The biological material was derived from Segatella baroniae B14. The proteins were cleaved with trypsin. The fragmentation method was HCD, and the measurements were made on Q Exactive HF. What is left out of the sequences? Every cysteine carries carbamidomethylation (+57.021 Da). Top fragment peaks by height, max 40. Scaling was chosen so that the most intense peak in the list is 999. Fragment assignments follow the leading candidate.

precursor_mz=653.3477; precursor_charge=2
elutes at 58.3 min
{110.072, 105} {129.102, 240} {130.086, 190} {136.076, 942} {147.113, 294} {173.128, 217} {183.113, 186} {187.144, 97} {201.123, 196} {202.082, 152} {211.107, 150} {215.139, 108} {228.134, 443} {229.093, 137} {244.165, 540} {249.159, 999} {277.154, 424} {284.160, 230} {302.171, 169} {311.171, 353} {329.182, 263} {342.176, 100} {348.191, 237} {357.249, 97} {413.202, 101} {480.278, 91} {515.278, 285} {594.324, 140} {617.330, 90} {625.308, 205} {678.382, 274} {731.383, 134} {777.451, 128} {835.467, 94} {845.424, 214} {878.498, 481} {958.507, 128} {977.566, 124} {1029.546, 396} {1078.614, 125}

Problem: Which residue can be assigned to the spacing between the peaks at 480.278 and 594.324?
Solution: That is a gap of 114.046, so it matches asparagine (N) (residue mass 114.043).

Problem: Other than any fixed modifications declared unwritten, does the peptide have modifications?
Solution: No modifications to list.

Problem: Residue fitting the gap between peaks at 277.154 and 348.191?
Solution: Here the gap is 71.037, a match for alanine (A) with its residue mass of 71.037.

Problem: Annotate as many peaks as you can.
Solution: y1 +K = 147.113 | y4 +YGI = 480.278 | y5 +N = 594.324 | y6 +H = 731.383 | y7 +N = 845.424 | y8 +L = 958.507 | y9 +A = 1029.546 | y9(2+) = 515.278 | b2 +YI = 277.154 | b3 +A = 348.191 | y1-18 = 129.102 | y1-17 = 130.086 | a2 = 249.159 | int(LN) = 228.134 | immonium H = 110.072 | immonium Y = 136.076

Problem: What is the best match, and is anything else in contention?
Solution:
1. YIALNHNYGIK [very strong]

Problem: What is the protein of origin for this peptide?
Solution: Sialic acid-specific 9-O-acetylesterase (PBR_0354, D8DY05), residues 366 to 376.

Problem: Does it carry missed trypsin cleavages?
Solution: There are none.

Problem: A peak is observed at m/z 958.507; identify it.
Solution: That's y8 at m/z 958.507, in other words the last 8 residues (LNHNYGIK), charge 1+.

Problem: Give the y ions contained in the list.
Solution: y1, y4, y5, y6, y7, y8 and y9.